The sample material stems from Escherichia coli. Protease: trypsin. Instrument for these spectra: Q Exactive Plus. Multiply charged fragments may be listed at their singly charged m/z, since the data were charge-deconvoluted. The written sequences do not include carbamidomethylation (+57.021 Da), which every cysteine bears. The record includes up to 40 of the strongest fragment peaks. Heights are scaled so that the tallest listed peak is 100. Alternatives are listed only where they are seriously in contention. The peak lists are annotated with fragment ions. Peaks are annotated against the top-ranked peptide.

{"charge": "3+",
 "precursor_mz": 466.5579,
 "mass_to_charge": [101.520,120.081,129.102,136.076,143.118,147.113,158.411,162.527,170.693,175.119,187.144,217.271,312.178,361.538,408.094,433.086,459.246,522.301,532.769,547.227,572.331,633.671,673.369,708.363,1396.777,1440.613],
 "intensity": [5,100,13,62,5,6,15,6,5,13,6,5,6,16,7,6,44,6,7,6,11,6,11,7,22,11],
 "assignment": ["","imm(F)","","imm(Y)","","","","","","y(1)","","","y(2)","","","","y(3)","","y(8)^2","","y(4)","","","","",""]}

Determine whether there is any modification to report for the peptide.
No, nothing to report.

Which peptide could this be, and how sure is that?
EGFYNNTIFHR - 0.99

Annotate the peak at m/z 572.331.
The identity of the m/z 572.331 peak is y(4): the last 4 residues (IFHR), charge 1+.

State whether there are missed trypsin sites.
No.